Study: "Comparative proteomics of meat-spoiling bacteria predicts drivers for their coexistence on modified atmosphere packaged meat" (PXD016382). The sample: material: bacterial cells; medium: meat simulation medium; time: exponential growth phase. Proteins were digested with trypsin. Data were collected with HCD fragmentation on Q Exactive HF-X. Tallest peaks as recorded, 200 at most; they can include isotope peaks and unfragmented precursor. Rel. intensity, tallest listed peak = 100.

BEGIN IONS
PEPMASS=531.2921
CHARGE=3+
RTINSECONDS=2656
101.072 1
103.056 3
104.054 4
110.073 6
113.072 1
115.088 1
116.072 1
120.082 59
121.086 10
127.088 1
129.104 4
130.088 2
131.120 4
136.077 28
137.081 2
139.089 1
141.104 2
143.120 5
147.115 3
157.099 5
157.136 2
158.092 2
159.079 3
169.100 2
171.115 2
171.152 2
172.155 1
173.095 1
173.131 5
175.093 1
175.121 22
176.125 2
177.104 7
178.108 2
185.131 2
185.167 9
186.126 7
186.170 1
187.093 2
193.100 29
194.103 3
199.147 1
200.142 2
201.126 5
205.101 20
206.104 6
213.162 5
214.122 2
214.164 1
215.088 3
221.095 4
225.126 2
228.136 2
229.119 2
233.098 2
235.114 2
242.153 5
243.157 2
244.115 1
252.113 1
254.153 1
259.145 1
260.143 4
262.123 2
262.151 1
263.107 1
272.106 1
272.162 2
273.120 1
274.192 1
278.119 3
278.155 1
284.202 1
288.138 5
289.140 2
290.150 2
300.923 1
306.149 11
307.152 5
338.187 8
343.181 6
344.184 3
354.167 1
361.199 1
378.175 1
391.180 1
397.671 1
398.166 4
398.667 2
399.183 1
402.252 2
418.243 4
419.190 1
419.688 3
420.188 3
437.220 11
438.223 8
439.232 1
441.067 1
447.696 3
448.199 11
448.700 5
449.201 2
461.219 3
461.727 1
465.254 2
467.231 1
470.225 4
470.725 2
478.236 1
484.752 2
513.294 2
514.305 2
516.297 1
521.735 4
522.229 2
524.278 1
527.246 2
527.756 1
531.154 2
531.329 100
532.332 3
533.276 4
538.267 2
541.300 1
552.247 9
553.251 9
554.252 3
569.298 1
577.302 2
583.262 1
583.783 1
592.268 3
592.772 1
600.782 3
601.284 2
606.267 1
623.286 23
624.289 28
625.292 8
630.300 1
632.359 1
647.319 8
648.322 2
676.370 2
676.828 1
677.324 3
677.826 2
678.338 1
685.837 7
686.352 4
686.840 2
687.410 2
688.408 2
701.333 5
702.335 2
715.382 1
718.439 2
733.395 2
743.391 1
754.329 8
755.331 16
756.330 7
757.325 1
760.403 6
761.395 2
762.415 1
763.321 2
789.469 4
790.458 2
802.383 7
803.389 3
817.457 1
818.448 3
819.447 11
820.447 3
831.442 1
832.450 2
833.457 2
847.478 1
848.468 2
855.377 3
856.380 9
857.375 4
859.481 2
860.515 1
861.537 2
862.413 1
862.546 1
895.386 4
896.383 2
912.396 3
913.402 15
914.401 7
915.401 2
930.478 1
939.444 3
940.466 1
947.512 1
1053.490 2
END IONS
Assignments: 175.121 -> y1; 274.192 -> y2; 418.243 -> y4; 533.276 -> y5; 647.319 -> y6; 760.403 -> y7; 859.481 -> y8; 213.162 -> b2; 284.202 -> b3; 733.395 -> b8; 158.092 -> y1-NH3; 630.300 -> y6-NH3; 715.382 -> b8-H2O; 185.167 -> a2; 136.077 -> imm. Y; 137.081 -> imm. Y M+1; 176.125 -> y1 M+1; 186.170 -> a2 M+1; 214.164 -> b2 M+1; 648.322 -> y6 M+1
Peptide candidates:
  IVAAGTGYVLNDGSVR: 0.99
Monoisotopic mass: 1590.8366 Da | Error: +11.2 ppm | Matched intensity: 12% | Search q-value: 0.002 | Order not fixed by the main ion series: I1-V2, A4-Y8, G13-S14
Probably mixed in: FGTMADFDR, charge 2, m/z 530.24; its peaks: 205.101 -> b2; 290.150 -> y2; 306.149 -> b3; 437.220 -> y3; 552.247 -> y4; 623.286 -> y5; 754.329 -> y6; 855.377 -> y7; 912.396 -> y8